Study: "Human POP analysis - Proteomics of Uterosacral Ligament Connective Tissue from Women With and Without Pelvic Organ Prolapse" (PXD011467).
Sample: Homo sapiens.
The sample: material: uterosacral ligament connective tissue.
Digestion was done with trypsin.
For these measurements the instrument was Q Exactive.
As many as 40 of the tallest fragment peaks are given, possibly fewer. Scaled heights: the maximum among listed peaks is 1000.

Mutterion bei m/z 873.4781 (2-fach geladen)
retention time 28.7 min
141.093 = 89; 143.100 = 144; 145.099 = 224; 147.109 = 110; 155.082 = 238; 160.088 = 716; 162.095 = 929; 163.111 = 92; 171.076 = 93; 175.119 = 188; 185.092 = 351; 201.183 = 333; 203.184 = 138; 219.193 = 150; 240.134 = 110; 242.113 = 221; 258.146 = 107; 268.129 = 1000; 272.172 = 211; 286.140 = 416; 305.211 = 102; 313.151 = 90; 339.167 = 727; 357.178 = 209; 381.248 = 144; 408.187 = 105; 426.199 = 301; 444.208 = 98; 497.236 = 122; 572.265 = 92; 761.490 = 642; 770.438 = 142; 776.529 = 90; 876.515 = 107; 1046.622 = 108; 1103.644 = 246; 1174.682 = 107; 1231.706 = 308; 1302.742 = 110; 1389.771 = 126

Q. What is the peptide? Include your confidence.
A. {"[Acetyl]-AATASAGAGGIDGK[iTRAQ8plex]PR": "99%"}

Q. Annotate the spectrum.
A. y1 175.119, y2 272.172, y4 761.490, y5 876.515, y7 1046.622, y8 1103.644, y9 1174.682, y10 1231.706, y11 1302.742, y12 1389.771, b2 185.092, b3 286.140, b4 357.178, b5 444.208, b7 572.265, b3-H2O 268.129, b4-H2O 339.167, b5-H2O 426.199, b6-H2O 497.236, a3 258.146, intact tag 305.211

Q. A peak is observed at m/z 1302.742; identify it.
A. m/z 1302.742 is y11: the last 11 residues (AGAGGIDGKPR), charge 1+.

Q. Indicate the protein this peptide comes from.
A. Mitochondrial 2-oxoglutarate/malate carrier protein (SLC25A11, Q02978), residues 2 to 17.

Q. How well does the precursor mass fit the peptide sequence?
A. The expected m/z is 873.4760, making the error +2.4 ppm.

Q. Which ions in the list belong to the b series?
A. b2, b3, b4, b5 and b7.